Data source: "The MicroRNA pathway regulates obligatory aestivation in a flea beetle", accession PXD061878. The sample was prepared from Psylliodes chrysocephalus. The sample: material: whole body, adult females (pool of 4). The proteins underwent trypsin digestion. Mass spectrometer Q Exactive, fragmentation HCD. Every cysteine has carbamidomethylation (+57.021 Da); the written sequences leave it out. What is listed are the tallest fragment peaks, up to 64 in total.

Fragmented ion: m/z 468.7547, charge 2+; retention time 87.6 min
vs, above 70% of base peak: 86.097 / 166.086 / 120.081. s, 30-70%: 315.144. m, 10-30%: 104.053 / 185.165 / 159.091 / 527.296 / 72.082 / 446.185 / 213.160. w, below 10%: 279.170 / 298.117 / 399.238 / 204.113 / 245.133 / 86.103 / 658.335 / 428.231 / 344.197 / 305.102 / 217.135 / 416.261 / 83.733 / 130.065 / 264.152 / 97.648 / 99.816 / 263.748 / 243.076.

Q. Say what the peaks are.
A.
* 166.09 = y1 +F
* 279.17 = y2 +L
* 213.16 = b2 +VI
* 399.24 = b3 +W
* 527.30 = b4 +Q
* 658.34 = b5 +M
* 185.17 = a2
* 217.14 = ML-CO internal
* 245.13 = ML internal
* 315.14 = WQ internal
* 428.23 = IWQ internal
* 446.19 = WQM internal
* 72.08 = V immonium
* 86.10 = L/I immonium
* 104.05 = M immonium
* 120.08 = F immonium
* 159.09 = W immonium

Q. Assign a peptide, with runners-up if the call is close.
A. VIWQMLF
Probability: 95%
Not ruled out: none in contention

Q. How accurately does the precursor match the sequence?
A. Calculated m/z 468.7542 implies an error of +1.0 ppm.